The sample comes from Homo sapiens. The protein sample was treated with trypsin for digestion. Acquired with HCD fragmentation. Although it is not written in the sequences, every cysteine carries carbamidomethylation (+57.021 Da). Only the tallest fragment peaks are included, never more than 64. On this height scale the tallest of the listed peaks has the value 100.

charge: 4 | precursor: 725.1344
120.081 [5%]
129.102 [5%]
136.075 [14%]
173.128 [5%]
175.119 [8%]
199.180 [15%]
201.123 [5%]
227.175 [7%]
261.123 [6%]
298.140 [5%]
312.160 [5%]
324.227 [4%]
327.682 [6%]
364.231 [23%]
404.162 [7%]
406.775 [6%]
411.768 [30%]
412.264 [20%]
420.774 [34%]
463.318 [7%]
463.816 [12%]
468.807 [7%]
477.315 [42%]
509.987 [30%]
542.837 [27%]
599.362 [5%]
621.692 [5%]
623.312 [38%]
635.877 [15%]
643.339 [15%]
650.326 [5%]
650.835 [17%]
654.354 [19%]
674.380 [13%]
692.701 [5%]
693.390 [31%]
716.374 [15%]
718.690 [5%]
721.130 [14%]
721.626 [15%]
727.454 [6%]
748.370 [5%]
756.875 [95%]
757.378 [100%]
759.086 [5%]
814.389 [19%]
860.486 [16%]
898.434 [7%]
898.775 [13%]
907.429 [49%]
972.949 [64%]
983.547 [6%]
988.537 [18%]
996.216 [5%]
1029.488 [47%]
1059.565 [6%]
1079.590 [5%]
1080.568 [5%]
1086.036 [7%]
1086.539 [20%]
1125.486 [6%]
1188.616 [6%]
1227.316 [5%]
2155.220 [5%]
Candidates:
- RSLKNKLIMWDPDRYGTTVPYTSR, 0.90
Calculated monoisotopic mass: 2896.5018 Da | Intensity explained: 70% | Cleavages seen: 10 of 23 | Species: Homo sapiens
Fragment matches:
* 136.075 = imm Y
* 173.128 = int. SL-CO
* 175.119 = y1
* 199.180 = int. LI-CO
* 201.123 = int. SL
* 227.175 = int. LI
* 261.123 = int. PY
* 312.160 = y5²⁺
* 364.231 = b6²⁺
* 411.768 = b7-H2O²⁺
* 412.264 = b7-NH3²⁺
* 420.774 = b7²⁺
* 468.807 = b8-NH3²⁺
* 477.315 = b8²⁺
* 542.837 = b9²⁺
* 599.362 = b5
* 623.312 = y5
* 635.877 = b10²⁺
* 650.835 = y11²⁺
* 693.390 = b11²⁺
* 727.454 = b6
* 748.370 = y13-NH3²⁺
* 756.875 = y13²⁺
* 757.378 = y13²⁺+i
* 814.389 = y14²⁺
* 907.429 = y15²⁺
* 972.949 = y16²⁺
* 1029.488 = y17²⁺
* 1086.036 = y18²⁺